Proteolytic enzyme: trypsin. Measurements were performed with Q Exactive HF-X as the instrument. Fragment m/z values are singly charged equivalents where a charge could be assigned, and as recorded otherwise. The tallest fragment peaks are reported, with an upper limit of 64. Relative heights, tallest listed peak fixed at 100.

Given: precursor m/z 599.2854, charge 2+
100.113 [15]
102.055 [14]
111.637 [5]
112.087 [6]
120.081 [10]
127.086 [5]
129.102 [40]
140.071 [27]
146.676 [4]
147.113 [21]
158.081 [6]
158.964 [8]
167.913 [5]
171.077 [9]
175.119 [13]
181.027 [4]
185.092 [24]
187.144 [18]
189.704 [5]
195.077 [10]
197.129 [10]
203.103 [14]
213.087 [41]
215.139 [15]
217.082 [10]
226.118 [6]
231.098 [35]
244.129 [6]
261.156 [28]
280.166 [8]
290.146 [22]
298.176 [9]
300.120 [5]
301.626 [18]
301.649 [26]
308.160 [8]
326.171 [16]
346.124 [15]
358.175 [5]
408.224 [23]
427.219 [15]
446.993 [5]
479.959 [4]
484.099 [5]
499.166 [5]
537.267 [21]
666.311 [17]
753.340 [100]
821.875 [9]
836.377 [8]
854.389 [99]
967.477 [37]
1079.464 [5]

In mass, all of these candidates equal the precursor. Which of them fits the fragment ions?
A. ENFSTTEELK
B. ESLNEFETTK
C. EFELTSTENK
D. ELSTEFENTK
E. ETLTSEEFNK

(E)
The b and y ion matches total 1 for A, 2 for B, 2 for C, 2 for D and 9 for E.

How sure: 0.99
Labelled peaks:
* 102.055 = a1
* 120.081 = immonium F
* 129.102 = y1-18
* 147.113 = y1
* 187.144 = internal-TL-28
* 197.129 = internal-TL-18
* 203.103 = a2
* 213.087 = b2-18
* 215.139 = internal-TL
* 217.082 = internal-SE
* 231.098 = b2
* 244.129 = y2-17
* 261.156 = y2
* 326.171 = b3-18
* 346.124 = internal-SEE
* 408.224 = y3
* 427.219 = b4-18
* 537.267 = y4
* 666.311 = y5
* 753.340 = y6
* 836.377 = y7-18
* 854.389 = y7
* 967.477 = y8